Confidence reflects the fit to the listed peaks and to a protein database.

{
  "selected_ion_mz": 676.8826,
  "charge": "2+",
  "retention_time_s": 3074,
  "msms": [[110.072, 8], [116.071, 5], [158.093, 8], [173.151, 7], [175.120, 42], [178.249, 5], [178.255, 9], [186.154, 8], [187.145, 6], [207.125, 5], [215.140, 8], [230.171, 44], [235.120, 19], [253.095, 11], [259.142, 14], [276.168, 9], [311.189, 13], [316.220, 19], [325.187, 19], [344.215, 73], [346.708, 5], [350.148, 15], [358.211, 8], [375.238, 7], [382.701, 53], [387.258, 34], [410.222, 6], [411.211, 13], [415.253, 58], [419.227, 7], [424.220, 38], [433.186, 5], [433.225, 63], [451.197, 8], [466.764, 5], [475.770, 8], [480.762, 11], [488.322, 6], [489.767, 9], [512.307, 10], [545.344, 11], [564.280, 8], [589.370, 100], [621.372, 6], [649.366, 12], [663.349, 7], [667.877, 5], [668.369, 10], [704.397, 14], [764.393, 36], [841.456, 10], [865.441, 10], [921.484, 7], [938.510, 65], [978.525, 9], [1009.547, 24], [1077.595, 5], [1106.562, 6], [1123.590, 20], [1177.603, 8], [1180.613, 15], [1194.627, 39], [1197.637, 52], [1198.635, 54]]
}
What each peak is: 175.12: y1 +R | 276.17: y2 +T | 375.24: y3 +V | 488.32: y4 +L | 589.37: y5 +T | 704.40: y6 +D | 841.46: y7 +H | 938.51: y8 +P | 1009.55: y9 +A | 344.22: b1 +(+229.16)-N | 415.25: b2 +A | 512.31: b3 +P | 649.37: b4 +H | 764.39: b5 +D | 382.70: b5++ | 865.44: b6 +T | 433.23: b6++ | 978.53: b7 +L | 489.77: b7++ | 1077.60: b8 +V | 158.09: y1-NH3 | 259.14: y2-NH3 | 358.21: y3-NH3 | 921.48: y8-NH3 | 424.22: b6-H2O++ | 480.76: b7-H2O++ | 316.22: a1 | 387.26: a2 | 621.37: a4 | 667.88: parent-H2O++ | 668.37: parent-NH3++ | 187.15: int TL-CO | 207.13: int PH-CO | 215.14: int TL | 235.12: int PH | 253.10: int HD | 350.15: int PHD | 451.20: int PHDT | 564.28: int PHDTL | 663.35: int PHDTLV | 110.07: immonium H | 230.17: whole tag
Candidates, best first:
- (+229.16)-NAPHDTLVTR | very high
Molecular formula: C55[13C]4H98N17[15N]O18
Calculated monoisotopic mass: 1351.7411 Da
Precursor mass error: +7.1 ppm
Bonds covered: 9 of 9
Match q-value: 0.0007
From protein: Probable glycine dehydrogenase (decarboxylating) subunit 2 (gcvPB, B8FT30)
Position in protein: 460-469
Precursor neutral mass: 1351.751 Da

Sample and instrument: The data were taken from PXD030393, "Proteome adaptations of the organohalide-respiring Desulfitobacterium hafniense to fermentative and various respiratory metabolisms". Source organism: Desulfitobacterium hafniense DCB-2. Conditions of this sample: strain: DCB-2; material: cells; extract: OFF-Gel peptide fraction; fraction: 10. The protease used was trypsin. The peptide ions were fragmented by HCD; the mass spectrometer was Orbitrap Fusion Lumos.